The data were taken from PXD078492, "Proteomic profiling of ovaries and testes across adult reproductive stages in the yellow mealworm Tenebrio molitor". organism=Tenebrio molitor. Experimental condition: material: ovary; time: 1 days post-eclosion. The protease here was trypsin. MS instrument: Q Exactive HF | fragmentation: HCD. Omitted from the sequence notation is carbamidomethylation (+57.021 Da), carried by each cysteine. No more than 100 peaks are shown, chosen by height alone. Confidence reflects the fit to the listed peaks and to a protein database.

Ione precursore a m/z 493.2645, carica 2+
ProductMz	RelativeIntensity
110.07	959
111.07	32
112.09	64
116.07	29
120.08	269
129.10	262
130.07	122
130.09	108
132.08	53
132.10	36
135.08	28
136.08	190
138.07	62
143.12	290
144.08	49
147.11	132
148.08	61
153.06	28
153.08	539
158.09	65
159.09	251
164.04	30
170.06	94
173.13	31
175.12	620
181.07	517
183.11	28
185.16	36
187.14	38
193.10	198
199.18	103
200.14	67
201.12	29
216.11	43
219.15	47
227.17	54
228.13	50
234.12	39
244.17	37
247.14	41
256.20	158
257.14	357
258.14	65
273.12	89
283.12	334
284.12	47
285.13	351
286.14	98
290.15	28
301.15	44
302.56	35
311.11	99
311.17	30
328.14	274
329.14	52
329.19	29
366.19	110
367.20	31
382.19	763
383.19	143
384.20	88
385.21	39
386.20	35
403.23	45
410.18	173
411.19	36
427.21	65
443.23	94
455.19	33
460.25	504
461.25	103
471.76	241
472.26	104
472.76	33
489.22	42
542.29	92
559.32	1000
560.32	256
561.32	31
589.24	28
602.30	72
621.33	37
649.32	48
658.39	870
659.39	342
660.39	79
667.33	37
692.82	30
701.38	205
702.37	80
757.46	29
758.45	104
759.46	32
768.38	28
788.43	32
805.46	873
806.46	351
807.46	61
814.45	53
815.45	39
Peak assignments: 559.32 y5; 110.07 immonium H; 805.46 y7; 658.39 y6; 175.12 y1; 153.08 a1; 181.07 b1; 460.25 y4; 806.46 y7 M+1; 659.39 y6 M+1; 328.14 b2; 120.08 immonium F; 560.32 y5 M+1; 461.25 y4 M+1; 286.14 int. GLD; 443.23 y4-17; 542.29 y5-17; 273.12 y2-17; 660.39 y6 M+2; 158.09 y1-17; 427.21 b3; 112.09 immonium R-17; 807.46 y7 M+2; 329.14 b2 M+1; 219.15 int. FV-28; 403.23 y3; 247.14 int. FV; 385.21 int. VGLD; 386.20 y3-17; 111.07 immonium H M+1; 788.43 y7-17; 290.15 y2
Likeliest peptide: (carb)-HFVVGLDR - fairly high, 90%
Modified residues: carbamylation on the N-terminus | Monoisotopic mass: 984.5141 Da | Error: +0.3 ppm | Explained intensity: 56% | Backbone bonds with an ion: 7 of 7 | Protein match: Uncharacterized protein (GEV33_005671, A0A8J6HE29) | Position in protein: 35-42 | Measured neutral mass: 984.514 Da | Residues the ladder does not order: none